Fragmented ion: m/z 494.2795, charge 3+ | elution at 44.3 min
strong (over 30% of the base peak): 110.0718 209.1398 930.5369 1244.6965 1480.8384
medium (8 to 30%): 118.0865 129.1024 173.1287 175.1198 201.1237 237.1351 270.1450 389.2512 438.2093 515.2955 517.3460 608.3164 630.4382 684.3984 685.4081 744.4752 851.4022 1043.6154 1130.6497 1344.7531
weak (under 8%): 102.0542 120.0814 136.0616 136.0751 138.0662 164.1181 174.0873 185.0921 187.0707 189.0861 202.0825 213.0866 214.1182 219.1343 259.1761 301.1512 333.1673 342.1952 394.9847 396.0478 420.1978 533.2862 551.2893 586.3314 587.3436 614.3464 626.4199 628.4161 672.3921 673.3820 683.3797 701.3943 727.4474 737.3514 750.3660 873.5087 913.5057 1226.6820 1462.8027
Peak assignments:
930.5369  y8
110.0718  imm(H)
209.1398  a2
1244.6965  y11
517.3460  y4
389.2512  y3
1130.6497  y10
237.1351  b2
1043.6154  y9
744.4752  y6
851.4022  b8
175.1198  y1
173.1287  int SL-28
608.3164  b6
630.4382  y5
438.2093  b4
201.1237  int SL
737.3514  b7
102.0542  imm(E)
1226.6820  y11-18
672.3921  y12^2+
533.2862  b5-18
202.0825  int NS
333.1673  b3-18
614.3464  y11-17^2+
913.5057  y8-17
873.5087  y7
187.0707  int GE
551.2893  b5
420.1978  b4-18
174.0873  int NS-28
301.1512  int VNS
259.1761  y4^2+
214.1182  int VN
727.4474  y6-17
Rank 1: HVNSLGENLKTLR
How sure: confident, 99%
Alternatives: none
Modified residues: none
Precursor error: +0.6 ppm
Explained intensity: 63%
Bonds covered: 11 of 12
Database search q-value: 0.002
Protein match: Interleukin-10 (IL10, P22301)
Residues: 108-120
Observed mass: 1479.817 Da
Residues whose order the peaks leave open: T11-L12

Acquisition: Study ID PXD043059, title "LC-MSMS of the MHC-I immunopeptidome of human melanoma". Sample source (organism): Homo sapiens. The sample: extract: MHC class I immunoprecipitated peptides. Keep in mind that nobody digested this sample with a protease before measuring it. The spectra were recorded on orbitrap.